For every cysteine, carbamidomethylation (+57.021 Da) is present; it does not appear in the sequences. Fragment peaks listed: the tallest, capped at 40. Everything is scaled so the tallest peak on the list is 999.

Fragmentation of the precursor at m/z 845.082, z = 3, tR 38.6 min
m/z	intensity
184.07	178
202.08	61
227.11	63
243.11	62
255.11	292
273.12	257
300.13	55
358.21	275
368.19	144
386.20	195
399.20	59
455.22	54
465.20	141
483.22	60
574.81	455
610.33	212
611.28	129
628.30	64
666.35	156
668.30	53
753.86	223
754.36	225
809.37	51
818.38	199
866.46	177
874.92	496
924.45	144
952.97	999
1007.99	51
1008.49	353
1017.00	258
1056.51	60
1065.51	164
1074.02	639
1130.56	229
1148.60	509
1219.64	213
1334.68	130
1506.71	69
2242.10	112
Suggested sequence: GGSALNQGVLEGDDAPGQSLYERLS 0.60
What each peak is: 184.07 b3-H2O, 202.08 b3, 255.11 b4-H2O, 273.12 b4, 300.13 internal NQG, 358.21 y3-NH3, 368.19 b5-H2O, 386.20 b5, 399.20 internal NQGV, 483.22 b6-NH3, 611.28 b7-NH3, 628.30 b7, 668.30 b8-NH3, 754.36 y14++, 1008.49 y19-H2O++, 1065.51 y20-H2O++

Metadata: This sample is of Homo sapiens origin. Fragmented by HCD.